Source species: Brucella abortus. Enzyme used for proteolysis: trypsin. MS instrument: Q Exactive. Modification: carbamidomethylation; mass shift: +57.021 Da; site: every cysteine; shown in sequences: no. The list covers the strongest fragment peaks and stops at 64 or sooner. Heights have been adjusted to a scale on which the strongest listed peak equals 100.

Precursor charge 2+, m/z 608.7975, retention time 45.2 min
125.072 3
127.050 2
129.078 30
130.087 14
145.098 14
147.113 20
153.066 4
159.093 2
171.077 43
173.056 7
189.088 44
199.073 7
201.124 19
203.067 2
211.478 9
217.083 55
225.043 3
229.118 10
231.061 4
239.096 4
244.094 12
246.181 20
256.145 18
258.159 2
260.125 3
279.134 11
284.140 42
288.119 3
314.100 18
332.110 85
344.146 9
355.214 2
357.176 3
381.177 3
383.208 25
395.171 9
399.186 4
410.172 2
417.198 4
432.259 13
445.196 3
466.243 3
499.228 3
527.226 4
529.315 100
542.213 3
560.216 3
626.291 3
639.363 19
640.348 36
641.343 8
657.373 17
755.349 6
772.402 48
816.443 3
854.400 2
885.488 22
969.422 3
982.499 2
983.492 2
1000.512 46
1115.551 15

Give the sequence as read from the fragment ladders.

The 2+ precursor ion, m/z 608.7975, has neutral mass 1215.580 Da.

Reading the y ions from the C-terminus, with water plus a proton (19.018) as the start:
y1 147.113: +128.095 = K
y2 246.181: +99.068 = V
y3 432.259: +186.078 = W
y4 529.315: +97.056 = P
y5 657.373: +128.058 = Q
y6 772.402: +115.029 = D
y7 885.488: +113.086 = L/I
y8 1000.512: +115.024 = D
y9 1115.551: +115.039 = D
Interval from the last y ion to the full peptide (MH+): 101.04 = T

Stepping through the b ions from the N-terminus, beginning from a proton (1.007):
b2 217.083: +216.076 = tentatively D + T, or E + S, order unknown
b3 332.110: +115.027 = D
b4 445.196: +113.086 = L/I
b5 560.216: +115.020 = D

Calculated mass 1215.577 Da; matched peptide TDDLDQPWVK. The mass differences alone cannot distinguish L from I.

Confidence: very high, 99%
Identified fragments: 529.315 is y4, 332.110 is b3, 217.083 is b2, 772.402 is y6, 1000.512 is y8, 189.088 is a2, 284.140 is internal-PW, 640.348 is y5-NH3, 383.208 is internal-PWV, 885.488 is y7, 147.113 is y1, 246.181 is y2, 201.124 is internal-DL-CO, 314.100 is b3-H2O, 256.145 is internal-PW-CO, 657.373 is y5, 1115.551 is y9, 130.087 is y1-NH3, 432.259 is y3, 244.094 is internal-DQ, 229.118 is internal-DL, 344.146 is internal-DDL, 199.073 is b2-H2O, 417.198 is a4, 527.226 is internal-DQPW, 231.061 is internal-DD, 542.213 is b5-H2O, 445.196 is b4, 357.176 is internal-LDQ, 560.216 is b5, 159.093 is imm(W), 983.492 is y8-NH3, 982.499 is y8-H2O, 203.067 is internal-DD-CO